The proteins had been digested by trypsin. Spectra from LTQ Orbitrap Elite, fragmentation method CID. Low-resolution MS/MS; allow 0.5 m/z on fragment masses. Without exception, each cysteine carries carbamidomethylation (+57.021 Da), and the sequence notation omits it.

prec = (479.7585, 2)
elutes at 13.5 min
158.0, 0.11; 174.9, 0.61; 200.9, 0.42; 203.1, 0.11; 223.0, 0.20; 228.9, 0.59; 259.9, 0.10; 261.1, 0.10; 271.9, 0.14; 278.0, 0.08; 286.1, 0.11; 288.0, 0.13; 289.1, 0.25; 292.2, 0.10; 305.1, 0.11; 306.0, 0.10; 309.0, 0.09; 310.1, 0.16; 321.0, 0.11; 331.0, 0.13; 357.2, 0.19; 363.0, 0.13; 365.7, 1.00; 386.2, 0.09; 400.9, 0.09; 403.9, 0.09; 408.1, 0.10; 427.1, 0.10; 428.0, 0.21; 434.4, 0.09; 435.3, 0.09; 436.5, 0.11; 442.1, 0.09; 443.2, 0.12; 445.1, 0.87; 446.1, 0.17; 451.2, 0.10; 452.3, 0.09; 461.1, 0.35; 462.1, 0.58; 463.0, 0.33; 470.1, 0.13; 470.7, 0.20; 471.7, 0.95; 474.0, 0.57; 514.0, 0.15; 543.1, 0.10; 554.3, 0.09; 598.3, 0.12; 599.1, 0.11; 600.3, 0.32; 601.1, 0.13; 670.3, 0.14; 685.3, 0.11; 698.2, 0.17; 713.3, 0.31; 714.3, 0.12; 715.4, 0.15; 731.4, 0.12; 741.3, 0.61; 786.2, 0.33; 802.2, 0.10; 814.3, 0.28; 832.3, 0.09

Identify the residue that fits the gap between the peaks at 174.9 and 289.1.
The residue matching the gap of 114.2 is asparagine (N), residue mass 114.0.

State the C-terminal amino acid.
Arginine, symbol R.

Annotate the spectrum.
{"174.9": "y1 +R", "289.1": "y2 +N", "445.1": "y3 +R", "309.0": "y5(2+) +GD", "365.7": "y6(2+) +I", "228.9": "b2 +VE", "514.0": "b5 +IGD", "670.3": "b6 +R", "427.1": "y3-H2O", "200.9": "a2", "470.7": "precursor-H2O(2+)", "446.1": "y3 iso1"}

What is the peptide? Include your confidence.
VEIGDRNR - 0.95

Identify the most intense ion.
m/z 365.7 is labelled y6(2+), which refers to the last 6 residues (IGDRNR), charge 2+.

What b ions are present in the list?
b2, b5 and b6.

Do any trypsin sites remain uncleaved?
1 skipped, after R6.